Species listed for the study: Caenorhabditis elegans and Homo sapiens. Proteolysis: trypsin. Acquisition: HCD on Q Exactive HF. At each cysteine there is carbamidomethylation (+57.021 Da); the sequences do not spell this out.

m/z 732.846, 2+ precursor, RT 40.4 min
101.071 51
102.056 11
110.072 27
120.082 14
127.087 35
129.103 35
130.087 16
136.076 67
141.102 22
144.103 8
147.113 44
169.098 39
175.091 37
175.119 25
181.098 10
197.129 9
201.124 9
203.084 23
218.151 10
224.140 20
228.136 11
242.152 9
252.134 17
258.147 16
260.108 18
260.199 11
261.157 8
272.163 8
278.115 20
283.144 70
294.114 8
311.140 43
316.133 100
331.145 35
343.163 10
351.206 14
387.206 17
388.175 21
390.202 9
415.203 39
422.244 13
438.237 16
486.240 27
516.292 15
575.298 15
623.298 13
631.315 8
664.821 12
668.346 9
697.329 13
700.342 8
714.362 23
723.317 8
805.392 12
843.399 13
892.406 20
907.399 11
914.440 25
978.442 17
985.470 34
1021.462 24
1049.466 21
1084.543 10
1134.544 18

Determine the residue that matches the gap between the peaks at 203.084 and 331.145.
A gap of 128.061 fits glutamine (Q), residue mass 128.059.

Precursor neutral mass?
With 1.00728 as the proton mass, (m/z − 1.00728) × 2 = 1463.677 Da.

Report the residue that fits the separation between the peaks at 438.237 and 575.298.
A residue mass of 137.059, that of histidine (H), matches the observed gap of 137.061.

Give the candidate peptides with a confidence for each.
AMQLESTEHYQK
Chance of being right: 99%

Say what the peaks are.
147.113 is y(1)+, 438.237 is y(3)+, 575.298 is y(4)+, 805.392 is y(6)+, 892.406 is y(7)+, 1021.462 is y(8)+, 1134.544 is y(9)+, 697.329 is y(11)++, 203.084 is b(2)+, 331.145 is b(3)+, 129.103 is y(1)-H2O+, 130.087 is y(1)-NH3+, 258.147 is y(2)-NH3+, 623.298 is y(10)-NH3++, 175.091 is a(2)+, 101.071 is Q immonium, 102.056 is E immonium, 110.072 is H immonium, 136.076 is Y immonium

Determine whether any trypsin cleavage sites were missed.
None were missed.

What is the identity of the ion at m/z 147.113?
The ion y(1)+ gives the peak at m/z 147.113; it corresponds to the last residue (K), charge 1+.

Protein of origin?
ER membrane protein complex subunit 2 (emc-2, O76630, Caenorhabditis elegans), residues 93 to 104.